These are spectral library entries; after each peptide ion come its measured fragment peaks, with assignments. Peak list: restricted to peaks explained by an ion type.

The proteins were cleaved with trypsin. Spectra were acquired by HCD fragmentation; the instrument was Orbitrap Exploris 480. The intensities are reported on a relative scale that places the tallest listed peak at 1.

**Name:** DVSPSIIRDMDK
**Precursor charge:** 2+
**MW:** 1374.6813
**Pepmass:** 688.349
"mz","relative abundance","Annotation"
"129.103","0.112","y1-H2O"
"130.087","0.084","y1-NH3"
"147.114","0.187","y1"
"157.098","0.062","internal SP-CO"
"185.093","0.068","internal SP"
"187.109","0.543","a2"
"215.104","0.448","b2"
"254.115","0.027","internal SPS-H2O"
"262.142","0.095","y2"
"272.125","0.031","internal SPS"
"284.126","0.030","b3-H2O"
"302.136","0.125","b3"
"393.181","0.119","y3"
"489.262","0.062","y8++"
"528.779","0.073","y9-H2O++"
"537.787","1.000","y9++"
"572.299","0.079","y10-H2O++"
"581.303","0.827","y10++"
"630.839","0.096","y11++"
"664.313","0.079","y5"
"679.352","0.039","precursor-H2O++"
"679.855","0.056","precursor-H2O++ M+1"
"682.392","0.036","internal PSIIRD"
"777.397","0.179","y6"
"890.481","0.074","y7"
"959.494","0.032","y8-H2O"
"977.511","0.191","y8"
"983.519","0.072","b9"
"1056.557","0.043","y9-H2O"
"1074.568","0.660","y9"
"1114.563","0.038","b10"
"1143.583","0.030","y10-H2O"
"1161.600","0.322","y10"
"1229.597","0.097","b11"
//
Estimated confidence: firm, 99%